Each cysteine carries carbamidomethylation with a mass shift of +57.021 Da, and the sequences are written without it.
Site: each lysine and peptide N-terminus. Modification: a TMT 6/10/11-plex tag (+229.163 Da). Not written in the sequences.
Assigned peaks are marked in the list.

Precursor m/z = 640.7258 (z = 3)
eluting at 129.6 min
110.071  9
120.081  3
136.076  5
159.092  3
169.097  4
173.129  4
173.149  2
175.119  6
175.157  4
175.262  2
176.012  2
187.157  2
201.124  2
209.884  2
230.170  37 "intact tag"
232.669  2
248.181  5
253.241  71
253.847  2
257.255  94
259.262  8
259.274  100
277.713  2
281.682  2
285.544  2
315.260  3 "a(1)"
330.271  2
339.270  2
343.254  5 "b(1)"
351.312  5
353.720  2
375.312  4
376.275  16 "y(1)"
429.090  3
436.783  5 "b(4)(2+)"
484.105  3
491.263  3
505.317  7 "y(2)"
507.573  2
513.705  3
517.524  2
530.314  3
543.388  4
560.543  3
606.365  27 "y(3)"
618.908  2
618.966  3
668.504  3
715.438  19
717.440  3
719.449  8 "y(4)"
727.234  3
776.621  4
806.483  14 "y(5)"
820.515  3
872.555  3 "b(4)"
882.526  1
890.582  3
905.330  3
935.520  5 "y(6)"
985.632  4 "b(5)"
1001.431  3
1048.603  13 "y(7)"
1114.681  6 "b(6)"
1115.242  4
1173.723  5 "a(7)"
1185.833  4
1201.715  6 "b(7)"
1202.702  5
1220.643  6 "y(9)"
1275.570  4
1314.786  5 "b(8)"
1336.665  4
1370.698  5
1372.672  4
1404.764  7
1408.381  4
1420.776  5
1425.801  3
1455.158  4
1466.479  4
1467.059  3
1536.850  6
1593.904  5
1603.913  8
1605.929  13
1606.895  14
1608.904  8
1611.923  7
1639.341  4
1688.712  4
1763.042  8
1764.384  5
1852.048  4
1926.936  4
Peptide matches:
1. LKGDLESITEK 99%
Molecular formula: C77[13C]12H153N16[15N]3O26; Calculated mass: 1919.1548 Da; Bonds covered: 9 of 10; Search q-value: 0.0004; Species: Mytilus galloprovincialis; Residues the ladder does not order: G3-D4

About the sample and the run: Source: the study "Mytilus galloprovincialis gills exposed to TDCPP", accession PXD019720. Sample origin: Mytilus galloprovincialis. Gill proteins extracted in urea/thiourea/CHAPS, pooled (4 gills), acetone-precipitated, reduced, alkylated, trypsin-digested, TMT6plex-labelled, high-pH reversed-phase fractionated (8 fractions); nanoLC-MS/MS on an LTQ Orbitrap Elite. Sample conditions: run type: fraction series; material: gills; mixed conditions: control, solvent control (acetone) and TDCPP 10 µg/L at 7 and 28 days; extract: high pH reversed-phase peptide fraction; fraction: fraction 5. The protein sample was treated with trypsin for digestion. MS/MS acquired on LTQ Orbitrap Elite.